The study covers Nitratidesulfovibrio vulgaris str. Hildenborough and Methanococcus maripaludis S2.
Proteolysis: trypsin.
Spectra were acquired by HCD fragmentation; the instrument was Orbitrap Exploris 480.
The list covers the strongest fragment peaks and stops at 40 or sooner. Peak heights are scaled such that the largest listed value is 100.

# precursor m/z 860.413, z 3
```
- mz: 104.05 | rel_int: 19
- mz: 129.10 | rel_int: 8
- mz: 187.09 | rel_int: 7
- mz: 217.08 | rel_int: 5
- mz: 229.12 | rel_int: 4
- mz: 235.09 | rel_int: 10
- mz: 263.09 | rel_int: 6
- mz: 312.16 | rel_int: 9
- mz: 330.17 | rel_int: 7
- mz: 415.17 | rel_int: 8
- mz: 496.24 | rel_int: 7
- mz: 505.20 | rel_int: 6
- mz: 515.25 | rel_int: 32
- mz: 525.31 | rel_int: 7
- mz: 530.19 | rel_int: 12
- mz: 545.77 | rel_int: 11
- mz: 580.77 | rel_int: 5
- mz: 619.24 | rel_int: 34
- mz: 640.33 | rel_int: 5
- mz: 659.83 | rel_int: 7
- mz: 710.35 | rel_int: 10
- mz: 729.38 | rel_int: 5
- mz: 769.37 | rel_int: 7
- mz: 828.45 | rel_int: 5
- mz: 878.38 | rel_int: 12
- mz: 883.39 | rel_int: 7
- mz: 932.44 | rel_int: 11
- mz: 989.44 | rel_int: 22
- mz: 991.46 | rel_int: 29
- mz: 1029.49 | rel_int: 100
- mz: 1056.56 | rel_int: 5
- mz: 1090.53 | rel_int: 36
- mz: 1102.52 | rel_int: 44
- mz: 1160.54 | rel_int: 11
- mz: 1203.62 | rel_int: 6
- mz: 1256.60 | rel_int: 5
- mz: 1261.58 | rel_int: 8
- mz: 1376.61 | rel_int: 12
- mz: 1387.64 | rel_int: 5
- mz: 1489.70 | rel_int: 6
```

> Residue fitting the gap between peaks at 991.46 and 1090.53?
The spacing of 99.07 matches valine (V), whose residue mass is 99.07.

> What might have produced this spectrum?
1. MMDGDKTVLVIDTMPYEDSYKK | confident

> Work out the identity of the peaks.
1029.49 is y8, 1090.53 is b10, 515.25 is y8^2+, 991.46 is b9, 104.05 is immonium M, 1376.61 is y11, 878.38 is b8, 545.77 is b10^2+, 1160.54 is y9, 932.44 is y7, 235.09 is a2, 710.35 is b13^2+, 312.16 is y5-NH3^2+, 1261.58 is y10, 129.10 is y1-H2O, 769.37 is y6, 525.31 is y4, 659.83 is b12^2+, 496.24 is b9^2+, 330.17 is int(IDT), 1489.70 is y12, 263.09 is b2, 1203.62 is b11, 505.20 is int(PYED), 217.08 is int(DT), 640.33 is y5, 580.77 is y9^2+, 229.12 is int(ID)

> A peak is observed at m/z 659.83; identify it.
At m/z 659.83 the ion is b12^2+, which denotes the first 12 residues (MMDGDKTVLVID), charge 2+.